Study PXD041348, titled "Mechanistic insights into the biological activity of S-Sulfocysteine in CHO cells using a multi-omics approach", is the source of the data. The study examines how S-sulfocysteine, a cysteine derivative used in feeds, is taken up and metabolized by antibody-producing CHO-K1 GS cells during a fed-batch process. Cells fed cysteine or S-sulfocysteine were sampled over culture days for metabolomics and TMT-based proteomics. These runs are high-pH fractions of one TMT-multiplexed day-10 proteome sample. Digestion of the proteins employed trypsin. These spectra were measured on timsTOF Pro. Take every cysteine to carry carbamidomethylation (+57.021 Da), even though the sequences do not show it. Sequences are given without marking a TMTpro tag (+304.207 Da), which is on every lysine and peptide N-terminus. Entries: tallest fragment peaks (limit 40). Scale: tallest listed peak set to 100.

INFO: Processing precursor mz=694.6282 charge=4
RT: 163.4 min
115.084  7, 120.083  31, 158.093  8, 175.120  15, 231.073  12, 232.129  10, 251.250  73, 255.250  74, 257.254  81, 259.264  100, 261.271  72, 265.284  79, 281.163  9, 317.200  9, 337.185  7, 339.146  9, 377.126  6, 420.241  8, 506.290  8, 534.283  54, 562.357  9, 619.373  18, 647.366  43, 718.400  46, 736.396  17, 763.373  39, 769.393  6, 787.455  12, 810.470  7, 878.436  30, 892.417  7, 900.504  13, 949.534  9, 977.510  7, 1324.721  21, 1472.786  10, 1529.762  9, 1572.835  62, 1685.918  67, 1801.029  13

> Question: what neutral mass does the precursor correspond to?
2774.484 Da, calculated as (m/z − 1.00728) × 4.

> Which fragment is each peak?
m/z 175.120: y1
m/z 763.373: y7
m/z 892.417: y8
m/z 1324.721: y9
m/z 736.396: y10^2+
m/z 1572.835: y11
m/z 1685.918: y12
m/z 949.534: y14^2+
m/z 420.241: b1
m/z 534.283: b2
m/z 647.366: b3
m/z 718.400: b4
m/z 878.436: b5
m/z 977.510: b6
m/z 158.093: y1-NH3
m/z 506.290: a2
m/z 619.373: a3
m/z 810.470: TFKE internal
m/z 120.083: immonium F

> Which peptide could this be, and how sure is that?
DNIACVILTFKEPFGTEGR
Conf.: 0.99

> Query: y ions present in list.
y1, y7, y8, y9, y10, y11, y12 and y14.

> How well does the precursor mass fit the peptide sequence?
Calculated m/z: 694.6303; error: -3.1 ppm.

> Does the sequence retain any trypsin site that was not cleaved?
It contains 1, located after K11.

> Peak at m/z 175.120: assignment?
m/z 175.120 is y1: the last residue (R), charge 1+.